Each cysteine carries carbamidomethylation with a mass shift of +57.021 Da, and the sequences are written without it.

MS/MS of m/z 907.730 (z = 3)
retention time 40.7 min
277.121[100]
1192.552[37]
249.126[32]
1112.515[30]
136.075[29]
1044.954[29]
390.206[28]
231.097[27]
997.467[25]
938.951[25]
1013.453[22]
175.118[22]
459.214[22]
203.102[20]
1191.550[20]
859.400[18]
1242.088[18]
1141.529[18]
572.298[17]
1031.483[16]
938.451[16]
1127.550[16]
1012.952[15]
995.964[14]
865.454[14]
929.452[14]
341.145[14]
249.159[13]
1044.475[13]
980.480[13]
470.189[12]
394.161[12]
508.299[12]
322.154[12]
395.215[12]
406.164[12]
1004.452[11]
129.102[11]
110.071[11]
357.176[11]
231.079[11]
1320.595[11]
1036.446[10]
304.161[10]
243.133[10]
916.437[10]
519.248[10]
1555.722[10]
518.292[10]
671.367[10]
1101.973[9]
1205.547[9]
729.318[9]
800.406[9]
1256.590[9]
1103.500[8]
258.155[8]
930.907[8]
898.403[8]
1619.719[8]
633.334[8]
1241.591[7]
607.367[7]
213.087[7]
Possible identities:
1. IM[Dioxidation]LENPDQEGNQEFDEEVLHM[Oxidation]R (confidence 85%)
2. other (confidence 15%)
Molecular formula: C112H173N31O44S2
Monoisotopic mass: 2720.1694 Da
Share of listed intensity explained: 56%
Cleavages seen: 15 of 21
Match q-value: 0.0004
Protein match: DNA-directed RNA polymerase subunit alpha (rpoA, A0A2G8I966)
Protein positions: 233-254
Taxon: Prevotella intermedia
Observed mass: 2720.168 Da
Stretches of unproven order: I1-M2, P6-E9, G10-Q12
Identified fragments: H immonium = 110.071 | y1 = 175.118 | a2 = 249.126 | y2-CH4SO = 258.155 | b2 = 277.121 | y2 = 322.154 | int(ENP) = 341.145 | int(LEN) = 357.176 | b3 = 390.206 | y3-CH4SO = 395.215 | int(M[Dioxidation]LE) = 406.164 | y3 = 459.214 | int(PDQE) = 470.189 | y4-CH4SO = 508.299 | b4 = 519.248 | y4 = 572.298 | y5-CH4SO = 607.367 | y5 = 671.367 | y6 = 800.406 | y7-CH4SO = 865.454 | y7 = 929.452 | y8-CH4SO = 980.480 | y17-CH4SO(2+) = 1012.952 | y17-CH4SO(2+) isotope = 1013.453 | y17-NH3(2+) = 1036.446 | y8 = 1044.475 | y17(2+) = 1044.954 | y18(2+) = 1101.973 | y9-CH4SO = 1127.550 | y9 = 1191.550 | y10-CH4SO = 1256.590 | y10 = 1320.595 | y13-CH4SO = 1555.722 | y13 = 1619.719

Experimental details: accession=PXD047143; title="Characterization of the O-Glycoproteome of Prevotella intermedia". The sample comes from Prevotella intermedia ATCC 25611 = DSM 20706. Sample conditions: strain: ATCC 25611. The proteins were cleaved with trypsin. Analysis was carried out on Orbitrap Fusion Lumos.